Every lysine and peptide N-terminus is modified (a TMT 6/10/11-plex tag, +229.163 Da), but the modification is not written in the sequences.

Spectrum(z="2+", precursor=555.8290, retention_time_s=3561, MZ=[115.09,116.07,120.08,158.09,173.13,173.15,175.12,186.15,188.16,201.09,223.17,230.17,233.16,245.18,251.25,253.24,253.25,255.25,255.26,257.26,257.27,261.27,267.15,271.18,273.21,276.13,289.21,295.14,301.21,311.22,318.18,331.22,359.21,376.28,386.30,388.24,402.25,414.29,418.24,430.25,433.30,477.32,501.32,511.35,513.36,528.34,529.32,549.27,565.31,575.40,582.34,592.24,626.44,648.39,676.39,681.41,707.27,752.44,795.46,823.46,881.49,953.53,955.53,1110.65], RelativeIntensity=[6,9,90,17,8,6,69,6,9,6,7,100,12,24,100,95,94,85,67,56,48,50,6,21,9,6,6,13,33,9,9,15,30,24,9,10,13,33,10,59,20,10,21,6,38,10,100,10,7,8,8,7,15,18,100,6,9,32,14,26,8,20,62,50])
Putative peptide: EAVFFLR, 0.99
Formula: C51[13C]4H84N11[15N]O12 | Calculated mass: 1109.6436 Da | Explained intensity: 43% | Cleavages seen: 6 of 6 | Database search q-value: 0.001 | Protein match: dihydrolipoyllysine-residue succinyltransferase (KIW84_020321, A0A9D4Y522) | Precursor neutral mass: 1109.643 Da
Fragment ions: immonium F = 120.08, y(1)-NH3 = 158.09, y(1) = 175.12, cleaved tag = 230.17, y(2)-NH3 = 271.18, internal-AVF = 318.18, a(1) = 331.22, b(1) = 359.21, a(2) = 402.25, y(3)-NH3 = 418.24, b(2) = 430.25, a(3) = 501.32, b(3) = 529.32, y(4)-NH3 = 565.31, y(4) = 582.34, a(4) = 648.39, b(4) = 676.39, y(5) = 681.41, y(6) = 752.44, a(5) = 795.46, b(5) = 823.46, p = 1110.65

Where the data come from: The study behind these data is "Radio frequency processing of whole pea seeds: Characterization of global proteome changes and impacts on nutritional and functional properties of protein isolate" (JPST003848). Material from Lathyrus oleraceus subsp. oleraceus was analysed. The sample: material: seed protein isolate. Proteins were proteolysed with trypsin. The measurements were made on Q Exactive.